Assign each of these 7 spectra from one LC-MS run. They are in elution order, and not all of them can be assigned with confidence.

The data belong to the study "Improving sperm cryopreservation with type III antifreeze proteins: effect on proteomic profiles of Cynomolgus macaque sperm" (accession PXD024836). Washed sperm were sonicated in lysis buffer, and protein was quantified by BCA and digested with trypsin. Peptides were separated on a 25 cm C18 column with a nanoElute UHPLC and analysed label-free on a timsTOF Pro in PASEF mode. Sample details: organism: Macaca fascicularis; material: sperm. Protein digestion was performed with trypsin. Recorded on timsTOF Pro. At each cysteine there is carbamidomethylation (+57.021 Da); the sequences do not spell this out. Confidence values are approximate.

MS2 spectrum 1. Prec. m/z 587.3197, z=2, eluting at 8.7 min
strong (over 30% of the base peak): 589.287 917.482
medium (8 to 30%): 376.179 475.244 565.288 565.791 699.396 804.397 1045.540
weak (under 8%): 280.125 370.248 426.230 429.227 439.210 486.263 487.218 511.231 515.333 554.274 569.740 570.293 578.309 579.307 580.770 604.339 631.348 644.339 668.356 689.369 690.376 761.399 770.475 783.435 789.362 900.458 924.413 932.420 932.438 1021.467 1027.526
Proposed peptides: {"KQLDTLVNDK": 0.99}
Precursor neutral mass: 1172.625 Da
Fragment ions: 376.179 = y(3), 429.227 = int(DTLV), 475.244 = y(4), 578.309 = precursor-H2O(2+), 689.369 = y(6), 699.396 = b(6), 804.397 = y(7), 900.458 = y(8)-NH3, 917.482 = y(8), 1027.526 = b(9), 1045.540 = y(9)

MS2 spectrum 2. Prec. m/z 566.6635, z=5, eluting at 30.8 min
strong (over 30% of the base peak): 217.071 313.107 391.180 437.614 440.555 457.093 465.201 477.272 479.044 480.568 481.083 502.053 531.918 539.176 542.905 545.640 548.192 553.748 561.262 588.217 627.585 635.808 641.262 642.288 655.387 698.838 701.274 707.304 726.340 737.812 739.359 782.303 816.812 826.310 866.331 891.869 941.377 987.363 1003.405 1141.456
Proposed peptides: {"IRPISSIGQVQSYMEHHCNNSTDR": 0.60}
Precursor neutral mass: 2828.281 Da
Fragment ions: 782.303 = y(12)(2+), 816.812 = y(13)-H2O(2+), 866.331 = y(7), 1003.405 = y(8)

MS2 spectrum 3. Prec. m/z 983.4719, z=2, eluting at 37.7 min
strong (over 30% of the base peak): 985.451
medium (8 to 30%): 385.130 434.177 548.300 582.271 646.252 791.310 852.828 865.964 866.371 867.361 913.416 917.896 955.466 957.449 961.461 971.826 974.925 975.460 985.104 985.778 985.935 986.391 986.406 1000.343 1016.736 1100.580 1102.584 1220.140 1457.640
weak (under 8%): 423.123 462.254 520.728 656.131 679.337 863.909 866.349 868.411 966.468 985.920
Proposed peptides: {"SKFDCLDPEVLNSQVSK": 0.60}
Precursor neutral mass: 1964.929 Da
Fragment ions: 548.300 = y(5), 866.371 = b(7), 1100.580 = y(10)

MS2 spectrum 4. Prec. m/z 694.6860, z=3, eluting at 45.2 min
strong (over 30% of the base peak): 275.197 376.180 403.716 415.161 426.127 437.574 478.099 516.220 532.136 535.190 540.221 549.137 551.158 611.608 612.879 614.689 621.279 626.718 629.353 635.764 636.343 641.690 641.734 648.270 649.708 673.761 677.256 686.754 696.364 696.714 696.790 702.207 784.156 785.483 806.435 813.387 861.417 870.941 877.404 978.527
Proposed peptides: {"TEIICCTLIATPVGYDKK": 0.60}
Precursor neutral mass: 2081.036 Da
Fragment ions: 403.716 = y(7)(2+), 806.435 = y(7), 861.417 = y(15)-NH3(2+), 978.527 = y(9)

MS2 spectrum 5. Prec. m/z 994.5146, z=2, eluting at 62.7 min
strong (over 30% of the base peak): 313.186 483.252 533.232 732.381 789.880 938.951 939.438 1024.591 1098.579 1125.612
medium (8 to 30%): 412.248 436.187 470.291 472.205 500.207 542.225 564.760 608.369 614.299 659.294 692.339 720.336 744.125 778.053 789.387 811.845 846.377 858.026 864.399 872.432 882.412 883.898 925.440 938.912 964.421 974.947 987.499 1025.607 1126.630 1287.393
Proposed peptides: {"VVGTIFDSAPGDSNLVGALR": 0.60, "AQSLEPYGTGLRALAMPGR": 0.05}
More than one peptide fits the precursor and some of the fragments.
Precursor neutral mass: 1987.015 Da
Fragment ions under the best match: 470.291 = b(5), 732.381 = b(7), 987.499 = b(10), 1098.579 = y(11)

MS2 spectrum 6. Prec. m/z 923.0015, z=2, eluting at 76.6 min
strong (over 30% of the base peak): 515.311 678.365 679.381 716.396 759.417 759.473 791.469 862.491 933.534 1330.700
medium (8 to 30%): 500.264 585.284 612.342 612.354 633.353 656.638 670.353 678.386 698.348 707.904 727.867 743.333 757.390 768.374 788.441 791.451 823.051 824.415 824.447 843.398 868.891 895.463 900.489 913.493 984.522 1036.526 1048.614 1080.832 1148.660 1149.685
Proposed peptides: {"VVESPWTLAALYPALSK": 0.90}
Precursor neutral mass: 1843.988 Da
Fragment ions: 515.311 = y(5), 670.353 = a(6), 678.386 = y(6), 698.348 = b(6), 759.417 = y(14)(2+), 791.469 = y(7), 862.491 = y(8), 933.534 = y(9), 1036.526 = b(10)-H2O, 1330.700 = b(12)

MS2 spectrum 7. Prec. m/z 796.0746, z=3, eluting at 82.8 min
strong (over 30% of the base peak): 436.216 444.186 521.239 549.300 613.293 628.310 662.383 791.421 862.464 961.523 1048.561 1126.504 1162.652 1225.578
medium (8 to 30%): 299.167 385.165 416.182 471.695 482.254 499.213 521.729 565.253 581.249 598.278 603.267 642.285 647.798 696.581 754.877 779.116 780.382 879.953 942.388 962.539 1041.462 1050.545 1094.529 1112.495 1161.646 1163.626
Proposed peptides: {"LAPASGMPTGENVISVAELISAMK": 0.90}
Precursor neutral mass: 2385.202 Da
Fragment ions: 385.165 = int(PTGE), 436.216 = y(4), 444.186 = int(PASGM), 499.213 = int(PTGEN), 549.300 = y(5), 598.278 = int(PTGENV), 628.310 = b(7), 662.383 = y(6), 791.421 = y(7), 862.464 = y(8), 879.953 = y(17)(2+), 961.523 = y(9), 1048.561 = y(10), 1126.504 = b(12), 1161.646 = y(11), 1225.578 = b(13)